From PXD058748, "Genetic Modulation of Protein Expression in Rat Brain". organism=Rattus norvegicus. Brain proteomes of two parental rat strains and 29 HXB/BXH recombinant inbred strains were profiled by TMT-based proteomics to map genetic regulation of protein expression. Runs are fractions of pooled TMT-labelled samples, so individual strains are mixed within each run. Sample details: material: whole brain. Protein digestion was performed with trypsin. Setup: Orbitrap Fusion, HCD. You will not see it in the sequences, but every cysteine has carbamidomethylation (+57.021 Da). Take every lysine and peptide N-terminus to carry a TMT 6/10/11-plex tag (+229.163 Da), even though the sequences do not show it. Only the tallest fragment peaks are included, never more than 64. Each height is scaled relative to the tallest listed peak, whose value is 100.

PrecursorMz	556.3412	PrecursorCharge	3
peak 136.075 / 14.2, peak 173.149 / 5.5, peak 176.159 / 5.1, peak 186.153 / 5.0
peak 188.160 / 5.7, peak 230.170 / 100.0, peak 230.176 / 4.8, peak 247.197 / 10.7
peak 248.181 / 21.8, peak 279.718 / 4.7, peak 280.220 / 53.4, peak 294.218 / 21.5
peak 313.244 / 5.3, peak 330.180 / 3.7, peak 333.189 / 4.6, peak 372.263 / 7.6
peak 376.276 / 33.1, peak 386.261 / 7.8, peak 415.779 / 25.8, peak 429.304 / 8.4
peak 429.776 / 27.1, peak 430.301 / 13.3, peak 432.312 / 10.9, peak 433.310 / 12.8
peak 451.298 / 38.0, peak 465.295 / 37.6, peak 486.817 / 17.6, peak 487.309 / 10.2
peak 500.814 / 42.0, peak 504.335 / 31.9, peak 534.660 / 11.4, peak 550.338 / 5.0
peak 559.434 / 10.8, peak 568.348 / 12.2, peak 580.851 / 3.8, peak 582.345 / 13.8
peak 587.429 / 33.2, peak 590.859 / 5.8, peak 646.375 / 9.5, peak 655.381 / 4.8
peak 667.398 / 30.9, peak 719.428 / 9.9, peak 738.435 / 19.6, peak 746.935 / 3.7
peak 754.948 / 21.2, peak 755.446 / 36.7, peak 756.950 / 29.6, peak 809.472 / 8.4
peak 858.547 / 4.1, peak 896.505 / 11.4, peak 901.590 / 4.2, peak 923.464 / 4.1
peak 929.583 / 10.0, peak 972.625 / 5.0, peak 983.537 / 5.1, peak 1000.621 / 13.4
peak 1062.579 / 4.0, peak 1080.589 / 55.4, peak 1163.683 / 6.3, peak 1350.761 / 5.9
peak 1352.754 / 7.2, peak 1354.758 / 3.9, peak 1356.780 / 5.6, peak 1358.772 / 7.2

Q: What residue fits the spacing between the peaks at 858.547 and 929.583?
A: Spacing 71.036 -> alanine (A), residue mass 71.037.

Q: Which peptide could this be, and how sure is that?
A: KPSSAAYQK 0.99

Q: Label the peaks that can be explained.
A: imm. Y (136.08); whole tag (230.17); b1^2+ (294.22); y1 (376.28); b3^2+ (386.26); b4^2+ (429.78); b5^2+ (465.30); y2-NH3 (487.31); b6^2+ (500.81); y2 (504.34); p-H2O^3+ (550.34); a1 (559.43); b7^2+ (582.35); b1 (587.43); b8^2+ (646.38); y3 (667.40); y4 (738.44); y5 (809.47); b4 (858.55); y6 (896.51); a5 (901.59); b5 (929.58); a6 (972.63); y7 (983.54); b6 (1000.62); y8-H2O (1062.58); y8 (1080.59); b7 (1163.68)

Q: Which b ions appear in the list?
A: b1, b3, b4, b5, b6, b7 and b8.

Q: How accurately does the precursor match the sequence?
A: The mass error is -0.3 ppm, as the calculated m/z is 556.3414.

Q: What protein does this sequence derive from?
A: Syndecan-2 (Sdc2, P34900), residues 185 to 193.

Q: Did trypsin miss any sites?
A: Zero missed sites.